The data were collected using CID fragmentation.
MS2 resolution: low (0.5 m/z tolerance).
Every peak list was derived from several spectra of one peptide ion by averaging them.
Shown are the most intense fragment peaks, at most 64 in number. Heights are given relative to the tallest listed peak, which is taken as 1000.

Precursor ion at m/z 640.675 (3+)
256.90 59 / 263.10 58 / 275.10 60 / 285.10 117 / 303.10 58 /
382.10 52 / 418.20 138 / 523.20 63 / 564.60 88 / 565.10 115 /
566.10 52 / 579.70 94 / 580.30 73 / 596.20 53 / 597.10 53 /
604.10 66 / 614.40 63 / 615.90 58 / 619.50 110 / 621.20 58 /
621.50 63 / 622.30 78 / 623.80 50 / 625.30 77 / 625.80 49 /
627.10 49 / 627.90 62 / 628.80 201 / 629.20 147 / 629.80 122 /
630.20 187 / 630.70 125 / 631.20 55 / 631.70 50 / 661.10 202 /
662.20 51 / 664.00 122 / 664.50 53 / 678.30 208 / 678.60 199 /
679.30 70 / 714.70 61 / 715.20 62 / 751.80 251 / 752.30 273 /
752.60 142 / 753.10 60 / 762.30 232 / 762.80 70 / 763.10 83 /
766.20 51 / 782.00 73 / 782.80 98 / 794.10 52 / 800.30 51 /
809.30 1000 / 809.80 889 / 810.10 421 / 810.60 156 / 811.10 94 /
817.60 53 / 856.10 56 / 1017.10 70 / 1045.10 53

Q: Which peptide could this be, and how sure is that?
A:
1. (+42.01)-IFDFVKPGVITGDDVQK, high

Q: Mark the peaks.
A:
285.10	b2-H2O
303.10	b2
418.20	b3
523.20	b9(2+)
564.60	y11(2+)
565.10	b4
566.10	b4 13C
579.70	b10(2+)
604.10	y5
628.80	y12(2+)
630.20	b11(2+)
661.10	y6
662.20	y6 13C
664.00	b5
678.30	y13(2+)
752.30	y14(2+)
762.30	y7
809.30	y15(2+)

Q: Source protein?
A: Fructose-bisphosphate aldolase class 2 (fbaA, P0AB71), residues 4 to 20.

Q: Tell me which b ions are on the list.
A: b2, b3, b4, b5, b9, b10 and b11.

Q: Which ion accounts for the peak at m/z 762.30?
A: The identity of the m/z 762.30 peak is y7: the last 7 residues (TGDDVQK), charge 1+.